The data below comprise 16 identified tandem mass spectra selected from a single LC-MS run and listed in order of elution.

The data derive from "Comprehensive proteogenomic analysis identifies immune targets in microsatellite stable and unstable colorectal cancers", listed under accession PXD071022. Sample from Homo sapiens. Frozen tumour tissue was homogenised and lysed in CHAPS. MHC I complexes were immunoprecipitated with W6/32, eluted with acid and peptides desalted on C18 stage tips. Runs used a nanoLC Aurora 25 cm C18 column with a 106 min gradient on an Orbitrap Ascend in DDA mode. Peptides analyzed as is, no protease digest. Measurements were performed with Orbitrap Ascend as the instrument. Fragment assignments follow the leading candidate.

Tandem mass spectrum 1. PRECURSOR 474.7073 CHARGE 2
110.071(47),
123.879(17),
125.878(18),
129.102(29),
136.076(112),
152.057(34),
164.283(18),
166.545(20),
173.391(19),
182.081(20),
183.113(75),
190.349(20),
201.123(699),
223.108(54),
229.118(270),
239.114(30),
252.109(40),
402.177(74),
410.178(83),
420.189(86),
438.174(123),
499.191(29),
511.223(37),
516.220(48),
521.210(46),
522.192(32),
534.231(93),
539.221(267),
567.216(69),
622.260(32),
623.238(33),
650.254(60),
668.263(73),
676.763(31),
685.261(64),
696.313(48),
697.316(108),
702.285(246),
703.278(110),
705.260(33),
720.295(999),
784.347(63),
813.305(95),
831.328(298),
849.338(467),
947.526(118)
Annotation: 182.081 y1 +Y | 420.189 y3 +HT | 534.231 y4 +N | 720.295 y6 +GE | 849.338 y7 +E | 229.118 b2 +VE | 402.177 y3-H2O | 516.220 y4-H2O | 702.285 y6-H2O | 831.328 y7-H2O | 201.123 a2 | 239.114 internal-HT | 252.109 internal-NH | 438.174 internal-GENH | 110.071 immonium H | 136.076 immonium Y
Likeliest peptide: VEGENHTY [99%]
Calculated mass: 947.3985 Da | Bonds covered: 5 of 7 | Organism: Homo sapiens

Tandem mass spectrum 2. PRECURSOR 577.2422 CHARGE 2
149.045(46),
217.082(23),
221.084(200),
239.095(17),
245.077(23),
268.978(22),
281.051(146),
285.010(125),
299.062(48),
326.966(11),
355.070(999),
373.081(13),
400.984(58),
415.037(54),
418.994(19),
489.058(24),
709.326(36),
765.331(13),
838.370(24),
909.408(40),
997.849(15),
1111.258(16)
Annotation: 709.326 y6 | 838.370 y7 +E | 909.408 y8 +A | 245.077 b2 +DE | 217.082 a2
Likeliest peptide: DEAEARQDGY [90%]
Calculated mass: 1152.4683 Da | Bonds covered: 3 of 9 | Organism: Homo sapiens

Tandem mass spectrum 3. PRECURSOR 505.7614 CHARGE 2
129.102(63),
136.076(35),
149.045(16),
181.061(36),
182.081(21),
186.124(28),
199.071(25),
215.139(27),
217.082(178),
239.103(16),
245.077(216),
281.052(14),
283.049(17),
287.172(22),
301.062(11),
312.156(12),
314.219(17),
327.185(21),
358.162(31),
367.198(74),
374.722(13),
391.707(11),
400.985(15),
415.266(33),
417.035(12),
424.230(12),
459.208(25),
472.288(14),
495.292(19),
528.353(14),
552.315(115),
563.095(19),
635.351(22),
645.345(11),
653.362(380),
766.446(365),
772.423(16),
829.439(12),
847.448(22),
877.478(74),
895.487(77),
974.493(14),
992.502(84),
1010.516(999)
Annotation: 182.081 y1 +Y | 239.103 y2 +G | 367.198 y3 +K | 495.292 y4 +K | 552.315 y5 +G | 653.362 y6 +T | 327.185 y6++ | 766.446 y7 +I | 895.487 y8 +E | 245.077 b2 +DE | 358.162 b3 +I | 459.208 b4 +T | 772.423 b7 +GKK | 829.439 b8 +G | 635.351 y6-H2O | 374.722 y7-H2O++ | 877.478 y8-H2O | 217.082 a2 | 1010.516 prec | 186.124 internal-GK | 215.139 internal-IT | 287.172 internal-TGK | 314.219 internal-GKK | 415.266 internal-TGKK | 136.076 immonium Y
Likeliest peptide: DEITGKKGY [99%]
Calculated mass: 1009.5080 Da | Bonds covered: 8 of 8 | Organism: Homo sapiens

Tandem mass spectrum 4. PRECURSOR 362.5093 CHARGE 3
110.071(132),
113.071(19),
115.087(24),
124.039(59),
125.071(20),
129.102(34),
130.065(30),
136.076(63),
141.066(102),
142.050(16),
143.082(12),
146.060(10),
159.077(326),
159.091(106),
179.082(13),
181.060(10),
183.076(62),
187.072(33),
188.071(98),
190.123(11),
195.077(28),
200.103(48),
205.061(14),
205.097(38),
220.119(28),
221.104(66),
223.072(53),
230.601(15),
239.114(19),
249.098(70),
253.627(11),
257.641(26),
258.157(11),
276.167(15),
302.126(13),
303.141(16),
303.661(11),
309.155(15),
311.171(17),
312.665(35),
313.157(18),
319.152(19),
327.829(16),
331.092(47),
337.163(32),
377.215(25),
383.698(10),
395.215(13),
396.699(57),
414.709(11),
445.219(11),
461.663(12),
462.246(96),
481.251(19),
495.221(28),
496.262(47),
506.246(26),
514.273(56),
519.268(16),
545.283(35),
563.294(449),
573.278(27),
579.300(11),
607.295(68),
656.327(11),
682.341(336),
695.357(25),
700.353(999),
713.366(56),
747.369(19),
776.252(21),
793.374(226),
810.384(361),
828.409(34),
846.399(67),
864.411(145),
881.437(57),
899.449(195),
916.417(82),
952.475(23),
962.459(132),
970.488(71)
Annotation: 205.097 y1 +W | 462.246 y3 +RT | 563.294 y4 +T | 700.353 y5 +H | 828.409 y6 +Q | 414.709 y6++ | 899.449 y7 +A | 970.488 y8 +A | 187.072 b2 +DA | 445.219 y3-NH3 | 545.283 y4-H2O | 682.341 y5-H2O | 952.475 y8-H2O | 159.077 a2 | 115.087 internal-AA-CO | 143.082 internal-AA | 200.103 internal-AQ | 221.104 internal-HT-H2O | 239.114 internal-HT | 258.157 internal-TR | 337.163 internal-AQH | 395.215 internal-HTR | 496.262 internal-HTRT | 110.071 immonium H | 159.091 immonium W
Likeliest peptide: DAAQHTRTW [99%]
Calculated mass: 1084.5050 Da | Bonds covered: 7 of 8 | Organism: Homo sapiens

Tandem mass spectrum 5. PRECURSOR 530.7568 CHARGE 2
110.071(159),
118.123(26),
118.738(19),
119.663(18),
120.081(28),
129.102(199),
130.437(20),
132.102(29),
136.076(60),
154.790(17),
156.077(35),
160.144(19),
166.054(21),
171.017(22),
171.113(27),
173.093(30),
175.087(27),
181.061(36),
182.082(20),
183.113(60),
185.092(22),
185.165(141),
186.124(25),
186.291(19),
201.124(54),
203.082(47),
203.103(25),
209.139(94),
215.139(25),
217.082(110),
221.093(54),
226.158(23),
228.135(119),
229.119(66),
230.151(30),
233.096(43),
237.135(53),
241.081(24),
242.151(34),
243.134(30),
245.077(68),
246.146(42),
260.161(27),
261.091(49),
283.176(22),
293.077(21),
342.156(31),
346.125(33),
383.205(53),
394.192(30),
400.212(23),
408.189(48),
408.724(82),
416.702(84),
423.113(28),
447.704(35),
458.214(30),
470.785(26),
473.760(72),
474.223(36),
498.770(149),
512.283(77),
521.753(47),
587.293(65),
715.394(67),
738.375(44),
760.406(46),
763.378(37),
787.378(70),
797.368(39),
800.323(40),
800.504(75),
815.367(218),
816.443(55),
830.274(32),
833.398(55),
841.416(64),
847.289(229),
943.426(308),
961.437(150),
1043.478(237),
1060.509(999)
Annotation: 246.146 y2 +QV | 383.205 y3 +H | 587.293 y5 +GF | 715.394 y6 +K | 816.443 y7 +T | 408.724 y7++ | 245.077 b2 +DE | 346.125 b3 +T | 474.223 b4 +K | 815.367 b7 +GFH | 408.189 b7++ | 943.426 b8 +Q | 228.135 y2-H2O | 229.119 y2-NH3 | 400.212 y7-NH3++ | 797.368 b7-H2O | 217.082 a2 | 787.378 a7 | 521.753 prec-H2O++ | 1060.509 prec | 342.156 internal-GFH | 110.071 immonium H | 120.081 immonium F
Likeliest peptide: DETKGFHQV [99%]
Calculated mass: 1059.4985 Da | Bonds covered: 6 of 8 | Organism: Homo sapiens

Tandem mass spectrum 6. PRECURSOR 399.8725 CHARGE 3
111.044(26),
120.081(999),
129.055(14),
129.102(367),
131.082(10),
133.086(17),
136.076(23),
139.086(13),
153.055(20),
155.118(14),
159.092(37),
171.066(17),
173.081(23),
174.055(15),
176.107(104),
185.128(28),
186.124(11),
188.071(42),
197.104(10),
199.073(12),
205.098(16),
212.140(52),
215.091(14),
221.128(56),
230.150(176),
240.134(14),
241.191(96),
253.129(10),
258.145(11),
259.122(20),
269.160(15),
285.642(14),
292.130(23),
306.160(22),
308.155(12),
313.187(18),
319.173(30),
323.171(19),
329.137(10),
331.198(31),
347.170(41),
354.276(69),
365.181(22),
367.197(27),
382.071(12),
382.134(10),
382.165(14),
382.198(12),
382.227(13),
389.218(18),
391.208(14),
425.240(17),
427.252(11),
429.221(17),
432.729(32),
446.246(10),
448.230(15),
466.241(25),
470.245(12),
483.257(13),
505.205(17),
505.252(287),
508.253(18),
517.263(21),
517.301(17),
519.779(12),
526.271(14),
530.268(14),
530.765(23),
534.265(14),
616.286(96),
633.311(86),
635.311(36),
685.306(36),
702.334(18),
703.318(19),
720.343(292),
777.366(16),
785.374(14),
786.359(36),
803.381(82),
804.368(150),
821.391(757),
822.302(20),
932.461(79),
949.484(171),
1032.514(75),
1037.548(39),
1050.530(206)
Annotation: 205.098 y1 +W | 292.130 y2 +S | 448.230 y3 +R | 505.252 y4 +G | 253.129 y4++ | 633.311 y5 +Q | 720.343 y6 +S | 821.391 y7 +T | 949.484 y8 +K | 1050.530 y9 +T | 616.286 y5-NH3 | 308.155 y5-H2O++ | 702.334 y6-H2O | 703.318 y6-NH3 | 803.381 y7-H2O | 804.368 y7-NH3 | 932.461 y8-NH3 | 466.241 y8-H2O++ | 1032.514 y9-H2O | 517.263 y9-NH3++ | 221.128 a2 | 212.140 internal-TK-H2O | 230.150 internal-TK | 313.187 internal-TKT-H2O | 331.198 internal-TKT | 429.221 internal-SQGR | 120.081 immonium F | 159.092 immonium W
Likeliest peptide: FTKTSQGRSW [99%]
Calculated mass: 1196.5938 Da | Bonds covered: 9 of 9 | Organism: Homo sapiens

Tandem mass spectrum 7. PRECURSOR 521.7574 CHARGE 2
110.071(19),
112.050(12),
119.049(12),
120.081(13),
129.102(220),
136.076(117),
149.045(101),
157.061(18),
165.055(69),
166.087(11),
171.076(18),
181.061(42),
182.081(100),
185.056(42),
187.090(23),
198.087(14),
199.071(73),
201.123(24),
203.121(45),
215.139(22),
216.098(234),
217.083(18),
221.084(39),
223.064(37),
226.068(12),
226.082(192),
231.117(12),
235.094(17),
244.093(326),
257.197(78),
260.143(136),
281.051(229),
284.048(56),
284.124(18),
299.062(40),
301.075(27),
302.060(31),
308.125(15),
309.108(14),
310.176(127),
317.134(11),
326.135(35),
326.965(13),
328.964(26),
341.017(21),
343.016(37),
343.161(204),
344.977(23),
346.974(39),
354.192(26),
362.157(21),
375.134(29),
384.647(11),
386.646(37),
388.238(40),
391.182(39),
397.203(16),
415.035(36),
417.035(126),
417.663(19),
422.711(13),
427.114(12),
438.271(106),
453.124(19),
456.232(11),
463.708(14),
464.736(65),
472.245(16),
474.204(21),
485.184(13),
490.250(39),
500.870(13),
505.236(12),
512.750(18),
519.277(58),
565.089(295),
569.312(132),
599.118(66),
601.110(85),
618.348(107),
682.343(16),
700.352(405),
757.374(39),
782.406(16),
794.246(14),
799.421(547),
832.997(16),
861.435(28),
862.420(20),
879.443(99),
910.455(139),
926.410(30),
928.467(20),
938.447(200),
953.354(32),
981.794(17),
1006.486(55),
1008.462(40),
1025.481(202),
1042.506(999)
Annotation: 182.081 y1 +Y | 310.176 y2 +K | 438.271 y3 +K | 569.312 y4 +M | 700.352 y5 +M | 799.421 y6 +V | 928.467 y7 +E | 464.736 y7++ | 244.093 b2 +NE | 343.161 b3 +V | 474.204 b4 +M | 861.435 b7 +MKK | 910.455 y7-H2O | 226.082 b2-H2O | 326.135 b3-NH3 | 422.711 b7-NH3++ | 216.098 a2 | 512.750 prec-H2O++ | 1042.506 prec | 362.157 internal-VMM | 388.238 internal-MKK | 391.182 internal-MMK | 490.250 internal-VMMK | 519.277 internal-MMKK | 136.076 immonium Y
Likeliest peptide: NEVMMKKY [99%]
Calculated mass: 1041.4987 Da | Bonds covered: 7 of 7 | Organism: Homo sapiens

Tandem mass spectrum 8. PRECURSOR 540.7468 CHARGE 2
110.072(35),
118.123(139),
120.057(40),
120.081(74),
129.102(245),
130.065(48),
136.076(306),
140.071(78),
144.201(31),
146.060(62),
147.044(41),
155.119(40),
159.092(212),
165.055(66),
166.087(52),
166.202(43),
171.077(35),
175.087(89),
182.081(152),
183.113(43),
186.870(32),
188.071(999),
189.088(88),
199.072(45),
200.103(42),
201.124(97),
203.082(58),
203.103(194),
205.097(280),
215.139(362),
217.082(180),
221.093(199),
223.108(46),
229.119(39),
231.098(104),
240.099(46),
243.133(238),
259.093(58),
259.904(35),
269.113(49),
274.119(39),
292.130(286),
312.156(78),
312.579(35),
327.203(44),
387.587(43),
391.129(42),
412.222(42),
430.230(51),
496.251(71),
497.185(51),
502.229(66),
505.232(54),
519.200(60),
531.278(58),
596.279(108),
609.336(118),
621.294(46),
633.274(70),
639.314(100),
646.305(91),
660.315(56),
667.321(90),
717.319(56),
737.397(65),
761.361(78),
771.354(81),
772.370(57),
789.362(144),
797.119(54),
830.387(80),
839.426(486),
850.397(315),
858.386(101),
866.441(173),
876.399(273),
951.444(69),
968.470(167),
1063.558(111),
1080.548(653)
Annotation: 205.097 y1 +W | 292.130 y2 +S | 850.397 y7 | 231.098 b2 +TE | 430.230 b4 +KA | 531.278 b5 +T | 660.315 b6 +E | 789.362 b7 +E | 876.399 b8 +S | 274.119 y2-H2O | 412.222 b4-H2O | 771.354 b7-H2O | 858.386 b8-H2O | 203.103 a2 | 159.092 immonium W
Likeliest peptide: TEKATEESW [99%]
Calculated mass: 1079.4771 Da | Bonds covered: 6 of 8 | Organism: Homo sapiens

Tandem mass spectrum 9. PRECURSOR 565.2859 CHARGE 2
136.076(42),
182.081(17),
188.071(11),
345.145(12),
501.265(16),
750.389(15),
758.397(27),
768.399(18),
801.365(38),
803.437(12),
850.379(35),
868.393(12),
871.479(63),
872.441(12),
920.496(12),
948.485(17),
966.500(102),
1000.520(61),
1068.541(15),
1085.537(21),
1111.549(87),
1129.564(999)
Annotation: 182.081 y1 +Y | 345.145 y2 +Y | 871.479 y6 | 1000.520 y7 +E | 948.485 b7 | 768.399 b6-NH3 | 920.496 a7 | 1129.564 prec | 136.076 immonium Y
Likeliest peptide: EERRITYY [90%]
Calculated mass: 1128.5564 Da | Bonds covered: 4 of 7 | Organism: Homo sapiens

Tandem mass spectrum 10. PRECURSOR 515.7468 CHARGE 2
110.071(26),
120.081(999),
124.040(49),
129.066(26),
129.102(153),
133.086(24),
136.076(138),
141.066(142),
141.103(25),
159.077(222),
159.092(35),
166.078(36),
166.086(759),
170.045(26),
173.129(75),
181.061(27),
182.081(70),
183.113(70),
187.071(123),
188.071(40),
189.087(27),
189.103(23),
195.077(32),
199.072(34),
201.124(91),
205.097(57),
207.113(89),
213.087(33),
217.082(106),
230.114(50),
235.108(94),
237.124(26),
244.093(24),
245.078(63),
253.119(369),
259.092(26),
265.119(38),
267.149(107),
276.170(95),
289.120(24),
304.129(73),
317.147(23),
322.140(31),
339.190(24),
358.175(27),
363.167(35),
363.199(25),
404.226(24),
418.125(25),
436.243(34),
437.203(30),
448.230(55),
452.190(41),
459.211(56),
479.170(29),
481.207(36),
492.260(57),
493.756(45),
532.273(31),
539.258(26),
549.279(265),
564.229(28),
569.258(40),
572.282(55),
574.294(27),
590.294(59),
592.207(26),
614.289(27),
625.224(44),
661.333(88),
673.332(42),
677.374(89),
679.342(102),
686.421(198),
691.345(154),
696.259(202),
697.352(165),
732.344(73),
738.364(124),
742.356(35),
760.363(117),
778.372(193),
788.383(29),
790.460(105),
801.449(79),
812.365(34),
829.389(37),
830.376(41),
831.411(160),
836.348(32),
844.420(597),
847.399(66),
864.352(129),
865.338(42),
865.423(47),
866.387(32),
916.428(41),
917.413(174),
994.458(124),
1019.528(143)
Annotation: 166.086 y1 +F | 253.119 y2 +S | 569.258 y5 +QTS | 697.352 y6 +K | 844.420 y7 +F | 187.071 b2 +GE | 590.294 b5 +FKQ | 691.345 b6 +T | 778.372 b7 +S | 235.108 y2-H2O | 322.140 y3-H2O | 679.342 y6-H2O | 572.282 b5-H2O | 673.332 b6-H2O | 760.363 b7-H2O | 847.399 b8-H2O | 159.077 a2 | 189.087 internal-TS | 230.114 internal-QT | 276.170 internal-FK | 317.147 internal-QTS | 120.081 immonium F
Likeliest peptide: GEFKQTSSF [99%]
Calculated mass: 1029.4767 Da | Bonds covered: 7 of 8 | Organism: Homo sapiens

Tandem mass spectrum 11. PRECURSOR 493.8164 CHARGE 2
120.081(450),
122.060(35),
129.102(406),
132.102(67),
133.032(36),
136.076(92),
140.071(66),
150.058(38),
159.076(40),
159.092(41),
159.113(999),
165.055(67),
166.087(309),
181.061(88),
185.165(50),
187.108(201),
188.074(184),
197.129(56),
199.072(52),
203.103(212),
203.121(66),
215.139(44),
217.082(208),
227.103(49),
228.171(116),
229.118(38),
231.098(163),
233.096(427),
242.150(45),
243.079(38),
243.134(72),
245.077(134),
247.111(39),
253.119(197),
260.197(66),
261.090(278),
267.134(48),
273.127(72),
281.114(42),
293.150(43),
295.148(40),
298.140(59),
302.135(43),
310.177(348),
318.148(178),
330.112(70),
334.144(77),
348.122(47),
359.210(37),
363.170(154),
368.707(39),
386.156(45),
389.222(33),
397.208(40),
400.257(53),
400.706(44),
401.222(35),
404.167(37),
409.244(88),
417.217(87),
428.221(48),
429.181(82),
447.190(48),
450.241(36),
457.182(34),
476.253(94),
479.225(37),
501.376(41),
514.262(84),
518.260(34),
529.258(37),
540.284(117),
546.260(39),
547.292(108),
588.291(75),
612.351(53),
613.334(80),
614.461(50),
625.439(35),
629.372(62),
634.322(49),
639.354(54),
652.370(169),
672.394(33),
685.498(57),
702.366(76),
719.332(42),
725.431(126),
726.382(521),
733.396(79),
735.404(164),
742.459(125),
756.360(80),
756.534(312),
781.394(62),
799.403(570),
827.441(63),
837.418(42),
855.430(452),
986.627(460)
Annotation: 132.102 y1 +L | 260.197 y2 +K | 501.376 y4 +LK | 614.461 y5 +L | 685.498 y6 +A | 756.534 y7 +A | 231.098 b2 +TE | 302.135 b3 +A | 203.103 a2 | 986.627 prec
Likeliest peptide: TEAALLKKL [90%]
Calculated mass: 985.6172 Da | Bonds covered: 6 of 8 | Organism: Homo sapiens
Probable co-eluting peptide: MESVMVKY, charge 2, m/z 493.74; its peaks: 261.090 b2 | 310.177 y2 | 348.122 b3 | 409.244 y3 | 447.190 b4 | 540.284 y4 | 639.354 y5 | 726.382 y6 | 855.430 y7

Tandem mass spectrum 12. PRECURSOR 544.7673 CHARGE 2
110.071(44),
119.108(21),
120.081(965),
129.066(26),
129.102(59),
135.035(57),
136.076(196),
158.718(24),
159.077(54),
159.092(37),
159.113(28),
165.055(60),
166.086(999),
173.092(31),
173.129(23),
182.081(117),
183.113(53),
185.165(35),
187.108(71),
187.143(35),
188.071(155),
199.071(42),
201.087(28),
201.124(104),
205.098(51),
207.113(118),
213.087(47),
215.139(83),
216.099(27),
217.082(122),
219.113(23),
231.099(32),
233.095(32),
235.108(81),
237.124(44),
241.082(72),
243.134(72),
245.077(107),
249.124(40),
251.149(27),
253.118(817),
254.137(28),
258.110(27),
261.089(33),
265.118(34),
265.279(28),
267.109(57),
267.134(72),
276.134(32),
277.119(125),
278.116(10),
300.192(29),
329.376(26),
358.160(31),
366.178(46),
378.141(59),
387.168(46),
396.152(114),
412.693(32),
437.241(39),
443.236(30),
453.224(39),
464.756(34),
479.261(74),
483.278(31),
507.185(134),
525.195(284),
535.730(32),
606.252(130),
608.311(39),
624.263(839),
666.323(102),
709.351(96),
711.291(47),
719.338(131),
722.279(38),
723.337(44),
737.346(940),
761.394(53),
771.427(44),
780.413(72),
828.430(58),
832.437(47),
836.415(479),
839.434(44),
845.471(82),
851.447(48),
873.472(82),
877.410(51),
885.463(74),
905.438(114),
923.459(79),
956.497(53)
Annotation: 166.086 y1 +F | 253.118 y2 +S | 396.152 b3 +EEH | 525.195 b4 +E | 624.263 b5 +V | 737.346 b6 +I | 836.415 b7 +V | 235.108 y2-H2O | 241.082 b2-H2O | 378.141 b3-H2O | 507.185 b4-H2O | 606.252 b5-H2O | 719.338 b6-H2O | 905.438 b8-H2O | 453.224 b8-H2O++ | 231.099 a2 | 709.351 a6 | 159.113 internal-VS-CO | 187.108 internal-VS | 267.109 internal-EH | 300.192 internal-IVS | 366.178 internal-HEV | 479.261 internal-HEVI | 110.071 immonium H | 120.081 immonium F
Likeliest peptide: EEHEVIVSF [99%]
Calculated mass: 1087.5186 Da | Bonds covered: 6 of 8 | Organism: Homo sapiens

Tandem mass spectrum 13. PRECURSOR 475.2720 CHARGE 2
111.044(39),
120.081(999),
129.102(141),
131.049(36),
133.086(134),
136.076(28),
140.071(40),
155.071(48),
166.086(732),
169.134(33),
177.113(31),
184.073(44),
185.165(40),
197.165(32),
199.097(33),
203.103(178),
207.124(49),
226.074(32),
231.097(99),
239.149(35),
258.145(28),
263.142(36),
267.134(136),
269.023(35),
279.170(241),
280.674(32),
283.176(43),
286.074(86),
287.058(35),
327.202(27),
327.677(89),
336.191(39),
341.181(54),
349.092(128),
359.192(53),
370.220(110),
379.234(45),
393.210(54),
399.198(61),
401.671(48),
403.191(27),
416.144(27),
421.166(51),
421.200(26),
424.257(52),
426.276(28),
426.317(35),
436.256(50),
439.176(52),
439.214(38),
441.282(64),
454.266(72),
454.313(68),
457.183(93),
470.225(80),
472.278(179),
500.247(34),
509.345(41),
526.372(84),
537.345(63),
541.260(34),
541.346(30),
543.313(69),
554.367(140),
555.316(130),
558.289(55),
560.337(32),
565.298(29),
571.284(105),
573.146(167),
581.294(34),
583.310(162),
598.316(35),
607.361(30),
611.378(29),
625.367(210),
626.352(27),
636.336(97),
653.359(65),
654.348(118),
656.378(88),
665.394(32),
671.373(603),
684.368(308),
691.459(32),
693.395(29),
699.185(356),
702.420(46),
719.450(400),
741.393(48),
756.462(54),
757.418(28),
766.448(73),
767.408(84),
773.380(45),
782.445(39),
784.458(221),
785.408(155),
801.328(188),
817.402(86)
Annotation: 166.086 y1 +F | 279.170 y2 +L | 719.450 y6 | 231.097 b2 +TE | 359.192 b3 +K | 472.278 b4 +I | 543.313 b5 +A | 671.373 b6 +Q | 336.191 b6++ | 784.458 b7 +L | 702.420 y6-NH3 | 341.181 b3-H2O | 454.266 b4-H2O | 653.359 b6-H2O | 654.348 b6-NH3 | 327.677 b6-NH3++ | 766.448 b7-H2O | 203.103 a2 | 756.462 a7 | 258.145 internal-EK | 441.282 internal-KIAQ | 120.081 immonium F
Likeliest peptide: TEKIAQLF [98%]
Calculated mass: 948.5280 Da | Bonds covered: 6 of 7 | Organism: Homo sapiens

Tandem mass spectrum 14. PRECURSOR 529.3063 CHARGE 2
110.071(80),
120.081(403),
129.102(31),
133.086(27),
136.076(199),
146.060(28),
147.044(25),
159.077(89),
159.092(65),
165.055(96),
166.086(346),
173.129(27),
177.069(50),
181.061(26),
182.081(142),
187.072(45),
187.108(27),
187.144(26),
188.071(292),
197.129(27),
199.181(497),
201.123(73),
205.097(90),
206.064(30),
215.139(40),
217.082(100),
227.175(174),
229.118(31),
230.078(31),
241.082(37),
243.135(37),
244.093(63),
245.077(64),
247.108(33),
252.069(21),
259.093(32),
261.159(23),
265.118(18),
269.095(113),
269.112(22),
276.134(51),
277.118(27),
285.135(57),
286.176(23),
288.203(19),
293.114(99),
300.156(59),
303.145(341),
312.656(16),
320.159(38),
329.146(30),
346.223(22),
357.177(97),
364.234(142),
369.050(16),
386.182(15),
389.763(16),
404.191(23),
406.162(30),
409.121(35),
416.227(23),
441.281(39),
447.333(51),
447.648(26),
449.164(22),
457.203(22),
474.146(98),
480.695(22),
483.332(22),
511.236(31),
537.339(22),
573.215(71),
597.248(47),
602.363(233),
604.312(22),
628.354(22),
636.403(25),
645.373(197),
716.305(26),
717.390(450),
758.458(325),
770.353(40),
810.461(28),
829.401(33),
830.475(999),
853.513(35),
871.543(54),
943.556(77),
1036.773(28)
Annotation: 205.097 y1 +W | 276.134 y2 +A | 404.191 y3 +Q | 645.373 y5 +KI | 758.458 y6 +I | 871.543 y7 +I | 187.072 b2 +DA | 300.156 b3 +I | 853.513 b8 | 386.182 y3-H2O | 636.403 b6-H2O | 159.077 a2 | 159.092 immonium W
Likeliest peptide: DAIIKIQAW [90%]
Calculated mass: 1056.5968 Da | Bonds covered: 6 of 8 | Organism: Homo sapiens

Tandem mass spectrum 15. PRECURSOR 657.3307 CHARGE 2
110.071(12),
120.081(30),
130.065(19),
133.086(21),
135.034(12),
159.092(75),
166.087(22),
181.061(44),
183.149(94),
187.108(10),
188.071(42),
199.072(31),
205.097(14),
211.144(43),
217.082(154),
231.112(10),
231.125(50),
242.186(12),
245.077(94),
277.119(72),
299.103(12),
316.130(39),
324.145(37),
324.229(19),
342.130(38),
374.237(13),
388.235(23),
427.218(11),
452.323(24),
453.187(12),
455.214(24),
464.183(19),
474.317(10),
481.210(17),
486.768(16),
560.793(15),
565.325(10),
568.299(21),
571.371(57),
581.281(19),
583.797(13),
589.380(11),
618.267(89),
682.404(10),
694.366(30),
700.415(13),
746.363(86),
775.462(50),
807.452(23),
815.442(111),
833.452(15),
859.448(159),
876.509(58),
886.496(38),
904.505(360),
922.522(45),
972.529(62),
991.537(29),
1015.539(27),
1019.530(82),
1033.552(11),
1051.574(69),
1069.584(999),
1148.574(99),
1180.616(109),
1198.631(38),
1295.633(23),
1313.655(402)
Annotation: 166.087 y1 +F | 481.210 y3 +WE | 618.267 y4 +H | 746.363 y5 +K | 859.448 y6 +L | 972.529 y7 +L | 486.768 y7++ | 1069.584 y8 +P | 1198.631 y9 +E | 245.077 b2 +DE | 342.130 b3 +P | 455.214 b4 +L | 568.299 b5 +L | 833.452 b7 +KH | 1019.530 b8 +W | 1148.574 b9 +E | 277.119 y2-H2O | 1051.574 y8-H2O | 1180.616 y9-H2O | 815.442 b7-H2O | 217.082 a2 | 427.218 a4 | 991.537 a8 | 1313.655 prec | 183.149 internal-PL-CO | 211.144 internal-PL | 242.186 internal-LK | 316.130 internal-WE | 324.145 internal-HW | 324.229 internal-PLL | 452.323 internal-PLLK | 453.187 internal-HWE | 565.325 internal-LKHW | 581.281 internal-KHWE | 589.380 internal-PLLKH | 775.462 internal-PLLKHW | 110.071 immonium H | 120.081 immonium F | 159.092 immonium W
Likeliest peptide: DEPLLKHWEF [99%]
Calculated mass: 1312.6452 Da | Bonds covered: 9 of 9 | Organism: Homo sapiens

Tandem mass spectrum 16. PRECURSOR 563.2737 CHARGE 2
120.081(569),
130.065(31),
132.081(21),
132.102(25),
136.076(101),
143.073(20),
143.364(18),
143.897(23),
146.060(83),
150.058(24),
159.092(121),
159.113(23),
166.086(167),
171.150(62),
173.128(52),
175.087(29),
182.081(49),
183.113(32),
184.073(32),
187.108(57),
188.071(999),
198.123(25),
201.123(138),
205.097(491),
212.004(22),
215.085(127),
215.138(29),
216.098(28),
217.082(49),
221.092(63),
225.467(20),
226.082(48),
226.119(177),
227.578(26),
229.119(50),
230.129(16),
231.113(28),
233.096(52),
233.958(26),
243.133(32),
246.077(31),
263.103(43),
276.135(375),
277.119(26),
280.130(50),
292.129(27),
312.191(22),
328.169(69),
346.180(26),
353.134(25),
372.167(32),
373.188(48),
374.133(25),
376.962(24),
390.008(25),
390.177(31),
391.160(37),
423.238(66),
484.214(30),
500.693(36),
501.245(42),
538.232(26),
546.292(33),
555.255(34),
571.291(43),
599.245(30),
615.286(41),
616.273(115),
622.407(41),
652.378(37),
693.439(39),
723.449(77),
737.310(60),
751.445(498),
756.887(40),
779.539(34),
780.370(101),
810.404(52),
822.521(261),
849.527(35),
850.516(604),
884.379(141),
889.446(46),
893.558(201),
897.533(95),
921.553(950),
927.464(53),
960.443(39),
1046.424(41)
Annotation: 166.086 y1 +F | 280.130 y2 +N | 555.255 y4 +FQ | 780.370 y6 +PQ | 233.096 b2 +MT | 346.180 b3 +I | 571.291 b5 +PQ | 263.103 y2-NH3 | 390.177 y3-H2O | 391.160 y3-NH3 | 538.232 y4-NH3 | 215.085 b2-H2O | 328.169 b3-H2O | 205.097 a2 | 312.191 internal-TIP | 373.188 internal-PQF | 501.245 internal-PQFQ | 615.286 internal-PQFQN | 120.081 immonium F
Likeliest peptide: MTIPQFQNF [99%]
Calculated mass: 1124.5325 Da | Bonds covered: 5 of 8 | Organism: Homo sapiens
Probable co-eluting peptide: DLPRGLVVAW, charge 2, m/z 563.33; its peaks: 229.119 b2 | 276.135 y2 | 652.378 b6 | 751.445 b7 | 850.516 b8 | 897.533 y8 | 921.553 b9